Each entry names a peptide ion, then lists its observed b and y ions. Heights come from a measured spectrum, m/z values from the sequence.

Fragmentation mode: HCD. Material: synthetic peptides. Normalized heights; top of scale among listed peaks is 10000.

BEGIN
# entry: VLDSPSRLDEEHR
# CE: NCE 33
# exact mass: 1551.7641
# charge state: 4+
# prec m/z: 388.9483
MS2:
156.59[300] "y2²⁺"
175.12[4600] "y1"
213.16[600] "b2"
312.18[4700] "y2"
380.19[2800] "y9³⁺"
441.22[1100] "y3"
477.74[500] "y7²⁺"
521.26[4399] "y8²⁺"
569.78[10000] "y9²⁺"
613.30[6602] "y10²⁺"
670.81[3999] "y11²⁺"
685.29[800] "y5"
798.37[800] "y6"
END

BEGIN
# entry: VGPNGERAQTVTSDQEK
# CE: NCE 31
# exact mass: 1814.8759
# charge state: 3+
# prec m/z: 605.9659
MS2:
147.11[2323] "y1"
157.10[1818] "b2"
354.16[808] "y6²⁺"
404.21[1718] "y3"
455.23[909] "b9²⁺"
505.75[505] "b10²⁺"
519.24[1616] "y4"
605.81[303] "b12²⁺"
631.82[707] "y11²⁺"
696.34[1818] "y12²⁺"
707.32[10000] "y6"
724.85[7778] "y13²⁺"
781.40[606] "b8"
781.87[9395] "y14²⁺"
806.39[2424] "y7"
830.40[3435] "y15²⁺"
858.91[8989] "y16²⁺"
907.44[2020] "y8"
909.45[505] "b9"
1010.50[2122] "b10"
END

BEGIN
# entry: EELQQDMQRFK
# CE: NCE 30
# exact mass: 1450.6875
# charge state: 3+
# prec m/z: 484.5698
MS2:
147.11[1025] "y1"
259.09[1538] "b2"
289.67[513] "y4²⁺"
294.18[1025] "y2"
355.19[3076] "y5²⁺"
412.71[3589] "y6²⁺"
450.28[1538] "y3"
476.74[7178] "y7²⁺"
540.77[7690] "y8²⁺"
578.34[2820] "y4"
597.31[10000] "y9²⁺"
661.83[1025] "y10²⁺"
709.38[2307] "y5"
824.41[3845] "y6"
952.47[3333] "y7"
END

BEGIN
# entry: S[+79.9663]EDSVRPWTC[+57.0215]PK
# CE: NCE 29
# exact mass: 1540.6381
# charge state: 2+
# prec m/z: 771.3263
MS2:
147.11[1100] "y1"
244.17[10000] "y2"
404.20[2200] "y3"
505.24[800] "y4"
565.79[7202] "y9²⁺"
623.31[3999] "y10²⁺"
687.83[5098] "y11²⁺"
754.28[1200] "b6"
788.38[3201] "y6"
944.48[1000] "y7"
1298.49[1700] "b10"
END

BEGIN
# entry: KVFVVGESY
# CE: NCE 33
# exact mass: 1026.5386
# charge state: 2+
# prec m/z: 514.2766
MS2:
182.08[10000] "y1"
228.17[500] "b2"
269.11[9199] "y2"
375.24[1000] "b3"
455.18[200] "y4"
474.31[1899] "b4"
554.25[500] "y5"
573.38[2100] "b5"
630.40[800] "b6"
759.44[1899] "b7"
846.47[1000] "b8"
END

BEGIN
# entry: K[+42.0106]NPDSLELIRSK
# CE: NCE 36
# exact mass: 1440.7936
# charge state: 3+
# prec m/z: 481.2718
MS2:
147.11[1100] "y1"
234.14[700] "y2"
285.16[7300] "b2"
308.71[400] "y5²⁺"
390.25[3301] "y3"
473.29[700] "y8²⁺"
497.24[500] "b4"
503.33[7300] "y4"
579.33[4500] "y10²⁺"
584.27[1600] "b5"
616.41[10000] "y5"
745.46[9902] "y6"
858.54[2700] "y7"
945.57[6602] "y8"
1060.60[4600] "y9"
END

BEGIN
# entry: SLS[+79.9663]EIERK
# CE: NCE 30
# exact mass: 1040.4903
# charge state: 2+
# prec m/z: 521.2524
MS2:
147.11[3501] "y1"
201.12[7202] "b2"
303.21[5498] "y2"
368.12[1000] "b3"
421.19[3201] "y6²⁺"
432.26[6699] "y3"
497.16[600] "b4"
545.34[7402] "y4"
674.38[10000] "y5"
841.38[6499] "y6"
END

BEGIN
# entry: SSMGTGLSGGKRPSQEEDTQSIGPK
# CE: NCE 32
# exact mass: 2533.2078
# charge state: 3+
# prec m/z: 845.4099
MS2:
147.11[317] "y1"
175.07[1270] "b2"
244.17[1904] "y2"
301.19[3967] "y3"
306.11[317] "b3"
363.13[635] "b4"
414.27[635] "y4"
464.18[317] "b5"
501.30[635] "y5"
521.20[317] "b6"
560.28[159] "b12²⁺"
629.36[317] "y6"
652.32[159] "b14²⁺"
708.34[317] "y13²⁺"
730.41[1746] "y7"
786.39[1111] "y14²⁺"
850.43[476] "y15²⁺"
878.94[1111] "y16²⁺"
902.91[317] "b18²⁺"
907.46[4443] "y17²⁺"
950.97[10000] "y18²⁺"
974.48[635] "y9"
1007.51[2380] "y19²⁺"
1036.02[6982] "y20²⁺"
1086.55[2698] "y21²⁺"
1103.52[476] "y10"
1115.06[5874] "y22²⁺"
1180.58[1587] "y23²⁺"
1415.66[476] "y13"
END

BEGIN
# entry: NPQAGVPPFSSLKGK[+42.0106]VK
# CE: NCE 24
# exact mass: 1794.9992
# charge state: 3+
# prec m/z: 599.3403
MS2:
147.11[200] "y1"
212.10[500] "b2"
340.16[1200] "b3"
401.26[200] "y7²⁺"
411.20[900] "b4"
567.29[900] "b6"
601.40[500] "y5"
615.37[10000] "y11²⁺"
664.90[500] "y12²⁺"
693.41[4800] "y13²⁺"
728.93[5498] "y14²⁺"
792.96[1200] "y15²⁺"
801.52[200] "y7"
888.55[500] "y8"
1035.62[200] "y9"
1132.67[200] "y10"
1229.73[300] "y11"
END

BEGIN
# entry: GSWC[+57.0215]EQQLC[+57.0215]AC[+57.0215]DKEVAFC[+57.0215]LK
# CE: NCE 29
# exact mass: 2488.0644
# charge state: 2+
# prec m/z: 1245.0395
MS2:
260.20[2300] "y2"
420.23[7900] "y3"
491.17[1801] "b4"
567.30[5200] "y4"
620.21[2000] "b5"
638.33[10000] "y5"
737.40[4600] "y6"
748.27[2700] "b6"
866.44[2700] "y7"
871.41[1700] "y14²⁺"
876.33[2100] "b7"
935.44[1700] "y15²⁺"
989.41[2500] "b8"
994.54[4900] "y8"
999.96[1899] "y16²⁺"
1079.97[2600] "y17²⁺"
1173.01[3201] "y18²⁺"
1269.60[3301] "y10"
1340.63[4399] "y11"
1500.66[7998] "y12"
1613.75[4700] "y13"
1851.75[2900] "b15"
1869.87[2200] "y15"
END

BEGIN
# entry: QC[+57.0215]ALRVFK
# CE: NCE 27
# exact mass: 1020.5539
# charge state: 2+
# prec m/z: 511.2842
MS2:
147.11[8198] "y1"
289.10[3301] "b2"
294.18[5000] "y2"
331.72[200] "y5²⁺"
360.13[900] "b3"
364.70[1200] "b6²⁺"
367.24[800] "y6²⁺"
393.25[1300] "y3"
438.23[10000] "b7²⁺"
447.25[2400] "y7²⁺"
549.35[3301] "y4"
629.32[800] "b5"
662.43[3201] "y5"
728.39[1500] "b6"
733.47[9902] "y6"
875.46[3201] "b7"
893.50[3501] "y7"
END

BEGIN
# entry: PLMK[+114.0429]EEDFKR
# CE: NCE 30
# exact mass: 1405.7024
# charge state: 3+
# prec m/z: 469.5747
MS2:
175.12[2700] "y1"
211.14[3301] "b2"
225.64[4600] "y3²⁺"
283.16[1100] "y4²⁺"
292.66[200] "b4²⁺"
303.21[1200] "y2"
342.18[600] "b3"
347.68[800] "y5²⁺"
357.19[300] "b5²⁺"
421.71[200] "b6²⁺"
450.28[3401] "y3"
479.22[300] "b7²⁺"
533.27[4500] "y7²⁺"
565.31[3000] "y4"
584.32[300] "b4"
598.79[10000] "y8²⁺"
655.33[5400] "y9²⁺"
694.35[3000] "y5"
713.37[500] "b5"
823.39[4900] "y6"
957.43[600] "b7"
1065.53[1500] "y7"
END

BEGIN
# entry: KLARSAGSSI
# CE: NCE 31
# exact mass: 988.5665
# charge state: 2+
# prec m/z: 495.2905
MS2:
132.10[3799] "y1"
219.13[5801] "y2"
242.19[900] "b2"
306.17[400] "y3"
313.22[200] "b3"
314.20[300] "b6²⁺"
342.71[400] "b7²⁺"
363.19[300] "y4"
386.23[2500] "b8²⁺"
429.74[7598] "b9²⁺"
434.22[200] "y5"
469.32[500] "b4"
521.26[200] "y6"
556.36[200] "b5"
627.39[1100] "b6"
677.36[1100] "y7"
684.42[1500] "b7"
748.39[10000] "y8"
771.45[2700] "b8"
858.48[3601] "b9"
861.48[8999] "y9"
END